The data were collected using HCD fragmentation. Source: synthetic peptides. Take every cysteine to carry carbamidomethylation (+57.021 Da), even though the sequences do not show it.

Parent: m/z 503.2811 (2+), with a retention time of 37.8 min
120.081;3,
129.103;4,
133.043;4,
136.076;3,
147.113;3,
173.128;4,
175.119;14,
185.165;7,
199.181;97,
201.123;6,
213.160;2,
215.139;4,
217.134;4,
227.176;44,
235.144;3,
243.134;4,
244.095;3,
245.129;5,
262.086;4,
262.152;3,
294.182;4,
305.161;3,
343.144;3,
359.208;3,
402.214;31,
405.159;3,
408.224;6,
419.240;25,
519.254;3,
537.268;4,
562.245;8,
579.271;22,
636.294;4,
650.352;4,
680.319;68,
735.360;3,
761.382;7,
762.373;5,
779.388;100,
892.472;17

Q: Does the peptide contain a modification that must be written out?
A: Nope.

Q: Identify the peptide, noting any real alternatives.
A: LLVTCPFR [almost certain, 99%]

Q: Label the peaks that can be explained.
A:
ion	m/z
imm(F)	120.081
imm(C(cam))	133.043
VT-CO internal	173.128
y1	175.119
LV-CO internal	185.165
a2	199.181
VT internal	201.123
LV internal	213.160
PF-CO internal	217.134
b2	227.176
PF internal	245.129
TC internal	262.086
y2-NH3	305.161
y3-NH3	402.214
CPF internal	405.159
y3	419.240
y4-NH3	562.245
y4	579.271
y5	680.319
y6-H2O	761.382
y6	779.388
y7	892.472

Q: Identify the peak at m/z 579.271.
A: Ion: y4. m/z: 579.271. Corresponds to the last 4 residues (CPFR), charge 1+.

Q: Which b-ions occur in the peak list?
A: b2.